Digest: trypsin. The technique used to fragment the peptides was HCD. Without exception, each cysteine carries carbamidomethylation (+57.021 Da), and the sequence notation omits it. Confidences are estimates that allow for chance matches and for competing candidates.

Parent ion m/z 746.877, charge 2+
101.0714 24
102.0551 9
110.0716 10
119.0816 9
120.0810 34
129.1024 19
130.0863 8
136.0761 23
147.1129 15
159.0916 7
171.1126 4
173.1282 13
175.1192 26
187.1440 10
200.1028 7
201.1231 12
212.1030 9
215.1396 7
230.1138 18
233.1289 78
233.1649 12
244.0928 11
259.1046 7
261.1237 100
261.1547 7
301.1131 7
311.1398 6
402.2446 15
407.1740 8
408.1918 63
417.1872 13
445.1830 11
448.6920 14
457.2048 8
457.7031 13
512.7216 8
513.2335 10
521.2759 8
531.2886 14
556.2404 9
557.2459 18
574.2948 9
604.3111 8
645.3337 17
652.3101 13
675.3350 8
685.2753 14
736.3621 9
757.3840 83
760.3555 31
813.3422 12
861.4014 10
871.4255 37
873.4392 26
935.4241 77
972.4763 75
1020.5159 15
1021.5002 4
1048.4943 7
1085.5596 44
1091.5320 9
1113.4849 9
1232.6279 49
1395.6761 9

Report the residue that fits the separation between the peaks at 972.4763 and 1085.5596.
Measured gap 113.0833 versus residue mass 113.0841: a match to leucine or isoleucine (L/I).

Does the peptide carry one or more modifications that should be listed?
No, none.

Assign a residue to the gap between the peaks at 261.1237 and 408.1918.
The difference is 147.0681, which corresponds to phenylalanine (F), residue mass 147.0684.

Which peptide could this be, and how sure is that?
1. PYFITNPEEAGVR [0.99]

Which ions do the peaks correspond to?
102.06 imm. E
120.08 imm. F
136.08 imm. Y
175.12 y1
187.14 internal-IT-28
212.10 internal-NP
215.14 internal-IT
233.13 a2
261.12 b2
311.14 internal-YF
402.24 y4
408.19 b3
521.28 b4
531.29 y5
604.31 b5-18
736.36 b6
757.38 y7
871.43 y8
972.48 y9
1085.56 y10
1232.63 y11

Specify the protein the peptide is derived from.
N-acyl-phosphatidylethanolamine-hydrolyzing phospholipase D (NAPEPLD, Q6IQ20), residues 109 to 121.

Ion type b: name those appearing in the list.
b2, b3, b4 and b6.

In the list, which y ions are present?
y1, y4, y5, y7, y8, y9, y10 and y11.